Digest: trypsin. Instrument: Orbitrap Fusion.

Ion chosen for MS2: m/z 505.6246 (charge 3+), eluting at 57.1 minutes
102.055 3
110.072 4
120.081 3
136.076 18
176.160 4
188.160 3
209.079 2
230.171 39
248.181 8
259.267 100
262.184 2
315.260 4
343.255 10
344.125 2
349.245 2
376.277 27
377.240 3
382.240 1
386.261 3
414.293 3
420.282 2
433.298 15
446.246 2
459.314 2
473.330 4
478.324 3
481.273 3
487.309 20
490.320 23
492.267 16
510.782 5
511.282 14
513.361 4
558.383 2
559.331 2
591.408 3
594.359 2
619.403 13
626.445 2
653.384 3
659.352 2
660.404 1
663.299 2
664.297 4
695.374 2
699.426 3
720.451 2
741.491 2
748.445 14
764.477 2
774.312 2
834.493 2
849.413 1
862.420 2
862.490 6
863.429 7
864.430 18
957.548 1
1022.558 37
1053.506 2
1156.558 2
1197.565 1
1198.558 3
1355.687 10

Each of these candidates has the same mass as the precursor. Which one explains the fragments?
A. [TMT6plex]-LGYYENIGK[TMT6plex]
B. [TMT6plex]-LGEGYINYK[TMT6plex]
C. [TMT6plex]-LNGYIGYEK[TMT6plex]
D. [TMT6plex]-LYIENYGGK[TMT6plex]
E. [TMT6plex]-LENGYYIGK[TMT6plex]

It's D: [TMT6plex]-LYIENYGGK[TMT6plex].

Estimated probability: 99%
Assigned peaks:
mz,ion
376.277,y1+
433.298,y2+
490.320,y3+
653.384,y4+
343.255,b1+
619.403,b3+
748.445,b4+
862.490,b5+
315.260,a1+
478.324,a2+
591.408,a3+
720.451,a4+
834.493,a5+
102.055,imm. E
136.076,imm. Y
230.171,cleaved tag